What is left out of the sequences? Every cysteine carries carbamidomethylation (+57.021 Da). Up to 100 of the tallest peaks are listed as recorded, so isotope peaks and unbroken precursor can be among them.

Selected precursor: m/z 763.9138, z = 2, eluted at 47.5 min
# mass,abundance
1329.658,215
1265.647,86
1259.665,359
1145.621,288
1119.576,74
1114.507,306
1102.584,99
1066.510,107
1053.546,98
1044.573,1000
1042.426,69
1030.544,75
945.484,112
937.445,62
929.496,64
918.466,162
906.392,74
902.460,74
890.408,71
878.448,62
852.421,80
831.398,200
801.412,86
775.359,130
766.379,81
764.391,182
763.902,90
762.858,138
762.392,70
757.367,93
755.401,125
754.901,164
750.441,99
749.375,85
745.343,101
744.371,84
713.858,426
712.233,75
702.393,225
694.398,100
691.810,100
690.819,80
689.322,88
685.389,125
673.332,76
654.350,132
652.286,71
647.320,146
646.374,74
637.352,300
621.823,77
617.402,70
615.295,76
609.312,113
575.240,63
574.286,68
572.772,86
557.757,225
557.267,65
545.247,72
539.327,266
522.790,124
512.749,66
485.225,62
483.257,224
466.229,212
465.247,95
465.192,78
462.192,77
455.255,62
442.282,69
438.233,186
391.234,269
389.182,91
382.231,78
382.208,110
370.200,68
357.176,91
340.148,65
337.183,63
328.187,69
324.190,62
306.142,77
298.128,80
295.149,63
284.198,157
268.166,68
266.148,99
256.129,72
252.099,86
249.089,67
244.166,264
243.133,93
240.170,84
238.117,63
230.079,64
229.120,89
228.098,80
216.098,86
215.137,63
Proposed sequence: GPINTPSNELLFPK (prob. 90%)
Chemical formula: C70H111N17O21
Calculated monoisotopic mass: 1525.8140 Da
Precursor mass error: -0.7 ppm
Matched intensity: 29%
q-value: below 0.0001
Observed mass: 1525.813 Da
Peak annotations: 244.17 = y(2)+, 391.23 = y(3)+, 617.40 = y(5)+, 1044.57 = y(9)+, 522.79 = y(9)++, 1145.62 = y(10)+, 1259.67 = y(11)+, 268.17 = b(3)+, 382.21 = b(4)+, 483.26 = b(5)+, 621.82 = y(11)-NH3++, 465.25 = b(5)-H2O+, 466.23 = b(5)-NH3+, 1119.58 = b(11)-NH3+, 1265.65 = b(12)-H2O+, 240.17 = a(3)+, 357.18 = internal NEL, 654.35 = internal PSNELL

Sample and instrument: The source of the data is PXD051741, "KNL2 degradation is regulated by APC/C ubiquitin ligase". Organism: Arabidopsis thaliana. Experimental condition: extract: IgG bead affinity purification, in-gel tryptic digest. The proteins underwent trypsin digestion. Measurements were performed with maXis as the instrument.